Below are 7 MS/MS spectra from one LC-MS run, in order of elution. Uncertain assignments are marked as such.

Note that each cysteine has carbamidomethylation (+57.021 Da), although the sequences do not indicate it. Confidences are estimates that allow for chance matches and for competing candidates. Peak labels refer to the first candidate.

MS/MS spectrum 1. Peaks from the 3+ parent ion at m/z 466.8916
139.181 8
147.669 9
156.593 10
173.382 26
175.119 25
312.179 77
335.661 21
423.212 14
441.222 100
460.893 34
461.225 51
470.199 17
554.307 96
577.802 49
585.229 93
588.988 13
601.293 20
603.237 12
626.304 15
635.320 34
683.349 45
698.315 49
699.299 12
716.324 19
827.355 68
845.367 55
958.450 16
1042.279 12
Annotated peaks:
y1: 175.119
y2: 312.179
y2++: 156.593
y3: 441.222
y4: 554.307
y5: 683.349
y9++: 577.802
y10++: 635.320
b5: 603.237
b6: 716.324
b7: 845.367
b8: 958.450
y3-H2O: 423.212
y10-H2O++: 626.304
b4-H2O: 470.199
b5-H2O: 585.229
b6-H2O: 698.315
b6-NH3: 699.299
b7-H2O: 827.355
precursor-H2O+++: 460.893
precursor-H2O+++ isotope: 461.225
Peptide: EDSRDIEIEHR [very strong]
Molecular formula: C56H91N19O23 | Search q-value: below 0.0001 | Protein: DNA-directed RNA polymerase subunit beta' (rpoC, A0A0D8FX28) | Position in protein: 170-180

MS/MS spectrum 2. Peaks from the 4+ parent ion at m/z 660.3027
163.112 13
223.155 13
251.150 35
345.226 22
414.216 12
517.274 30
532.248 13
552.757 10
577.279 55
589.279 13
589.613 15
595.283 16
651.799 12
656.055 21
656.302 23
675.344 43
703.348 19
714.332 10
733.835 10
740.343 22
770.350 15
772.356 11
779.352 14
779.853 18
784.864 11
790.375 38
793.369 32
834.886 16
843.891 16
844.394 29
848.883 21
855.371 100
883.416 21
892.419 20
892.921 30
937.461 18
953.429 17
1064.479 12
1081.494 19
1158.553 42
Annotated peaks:
y3: 345.226
y5: 517.274
y7: 675.344
y8: 790.375
y9: 953.429
y10: 1081.494
y12++: 714.332
y14++: 793.369
y15++: 843.891
y16++: 892.419
y16+++: 595.283
b2: 251.150
b3: 414.216
b4: 577.279
b5: 740.343
b6: 855.371
b12++: 779.352
y8-H2O: 772.356
y10-H2O++: 532.248
y13-H2O++: 733.835
y16-H2O++: 883.416
b12-H2O++: 770.350
a2: 223.155
PTTGKW[+31.9898] internal: 703.348
b12++ isotope: 779.853
y15++ isotope: 844.394
y16++ isotope: 892.921
Peptide: HLYYYDPTTGKW[+31.9898]QYDGTGDLGR [strong]
Molecular formula: C119H164N30O39 | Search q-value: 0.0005 | Protein: Putative transcriptional regulator YvhJ (yvhJ, A0A0D8FXJ1) | Position in protein: 236-257

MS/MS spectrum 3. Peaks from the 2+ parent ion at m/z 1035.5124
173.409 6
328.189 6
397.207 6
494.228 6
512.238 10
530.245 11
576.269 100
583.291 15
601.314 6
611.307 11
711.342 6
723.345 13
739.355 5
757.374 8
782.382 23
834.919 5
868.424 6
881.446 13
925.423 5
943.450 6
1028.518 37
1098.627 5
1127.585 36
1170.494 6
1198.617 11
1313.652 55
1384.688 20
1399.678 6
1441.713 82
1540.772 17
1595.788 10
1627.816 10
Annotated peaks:
y5: 583.291
y6: 711.342
y7: 782.382
y8: 881.446
y9: 1028.518
y10: 1127.585
y11: 1198.617
y12: 1313.652
y13: 1384.688
y14: 1441.713
y15: 1540.772
y16: 1627.816
b3: 328.189
b5: 530.245
b8: 757.374
b10: 943.450
b5-H2O: 512.238
b6-H2O: 611.307
b8-H2O: 739.355
b10-H2O: 925.423
Peptide: EVVDSVGAN[+0.9840]AVFVAQSYTGR [very strong]
Molecular formula: C90H140N24O32 | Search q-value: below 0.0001 | Protein: Electron transfer flavoprotein subunit alpha (etfA, A0A0D8FSW0) | Position in protein: 79-98

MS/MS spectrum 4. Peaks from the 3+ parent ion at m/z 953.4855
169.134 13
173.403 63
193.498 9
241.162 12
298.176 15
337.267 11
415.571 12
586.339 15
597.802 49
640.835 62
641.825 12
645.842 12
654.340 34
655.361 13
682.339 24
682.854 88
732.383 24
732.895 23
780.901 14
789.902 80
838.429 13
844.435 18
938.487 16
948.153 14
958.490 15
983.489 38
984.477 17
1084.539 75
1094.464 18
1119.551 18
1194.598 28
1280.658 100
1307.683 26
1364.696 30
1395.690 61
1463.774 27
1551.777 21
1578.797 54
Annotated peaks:
y6: 682.339
y9: 983.489
y10: 1084.539
y12: 1280.658
y12++: 640.835
y13: 1395.690
y15: 1551.777
b11: 1194.598
b11++: 597.802
b12: 1307.683
b12++: 654.340
b13: 1364.696
b13++: 682.854
b14: 1463.774
b14++: 732.383
b15: 1578.797
b15++: 789.902
b16++: 838.429
b18++: 938.487
b10-H2O: 1119.551
b15-H2O++: 780.901
PVT internal: 298.176
Peptide: VTHTLHVDSFGLGVDPVTGMLYVTN[+0.9840]GK [moderate]

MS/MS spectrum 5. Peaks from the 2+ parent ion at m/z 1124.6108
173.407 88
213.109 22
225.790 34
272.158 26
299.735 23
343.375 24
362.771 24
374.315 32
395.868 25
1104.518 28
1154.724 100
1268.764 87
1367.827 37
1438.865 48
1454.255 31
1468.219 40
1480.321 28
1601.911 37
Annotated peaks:
y11: 1154.724
y12: 1268.764
y13: 1367.827
y14: 1438.865
y15: 1601.911
Peptide: AASSTQTYAVNPTATLQLLLGK [weak]

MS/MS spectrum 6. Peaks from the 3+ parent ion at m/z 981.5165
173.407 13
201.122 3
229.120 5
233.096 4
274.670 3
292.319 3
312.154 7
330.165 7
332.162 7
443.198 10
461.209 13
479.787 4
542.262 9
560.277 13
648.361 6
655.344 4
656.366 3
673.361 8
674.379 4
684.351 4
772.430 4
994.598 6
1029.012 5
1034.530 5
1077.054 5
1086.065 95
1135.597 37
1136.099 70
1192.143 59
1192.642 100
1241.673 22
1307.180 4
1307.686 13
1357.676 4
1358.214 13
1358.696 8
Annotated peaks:
y5: 648.361
y9: 1034.530
y20++: 1086.065
y21++: 1135.597
y22++: 1192.143
y23++: 1241.673
y24++: 1307.180
b2: 229.120
b3: 330.165
b4: 461.209
b5: 560.277
b6: 673.361
b7: 772.430
y19-NH3++: 1029.012
y20-H2O++: 1077.054
b3-H2O: 312.154
b4-H2O: 443.198
b5-H2O: 542.262
b6-H2O: 655.344
a2: 201.122
TM internal: 233.096
y21++ isotope: 1136.099
y22++ isotope: 1192.642
y24++ isotope: 1307.686
Peptide: EVTMVIVPDLVTAATRPDGTIDLAMWK [strong]
Molecular formula: C131H216N32O40S2 | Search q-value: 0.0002 | Protein: Phage tail sheath protein (FEAC_28460, A0A0D8FR14) | Position in protein: 242-268

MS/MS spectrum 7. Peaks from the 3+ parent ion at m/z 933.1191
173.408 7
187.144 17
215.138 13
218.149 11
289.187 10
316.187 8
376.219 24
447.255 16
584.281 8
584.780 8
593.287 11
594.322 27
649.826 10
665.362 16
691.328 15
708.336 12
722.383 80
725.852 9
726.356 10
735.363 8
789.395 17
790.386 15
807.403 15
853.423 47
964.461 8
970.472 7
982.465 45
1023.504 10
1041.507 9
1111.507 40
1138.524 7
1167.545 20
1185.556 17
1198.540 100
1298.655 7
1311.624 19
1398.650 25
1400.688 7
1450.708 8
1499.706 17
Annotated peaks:
y2: 218.149
y3: 289.187
y4: 376.219
y5: 447.255
y6: 594.322
y7: 665.362
y8: 722.383
y9: 853.423
y10: 982.465
y11: 1111.507
y12: 1198.540
y13: 1311.624
y14: 1398.650
y15: 1499.706
b2: 215.138
b3: 316.187
b6: 708.336
b7: 807.403
b8: 970.472
b9: 1041.507
b11: 1185.556
b12: 1298.655
y10-H2O: 964.461
b7-H2O: 789.395
b7-NH3: 790.386
b9-H2O: 1023.504
b11-H2O: 1167.545
a2: 187.144
Peptide: TLTFNMVYASGLTSLSQ[+0.9840]EMGAFASAAK [very strong]
Molecular formula: C123H193N29O41S2 | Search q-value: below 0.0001 | Protein: Bacterial extracellular solute-binding protein (FEAC_09250, A0A0D8FVB3) | Position in protein: 447-473

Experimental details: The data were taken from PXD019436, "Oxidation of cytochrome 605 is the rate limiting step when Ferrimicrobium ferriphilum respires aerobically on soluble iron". The origin of the sample is Ferrimicrobium acidiphilum DSM 19497. Experimental condition: strain: DSM 19497; material: cells. The digestion used trypsin. Mass spectrometer: Orbitrap Fusion. Fragmentation method: HCD.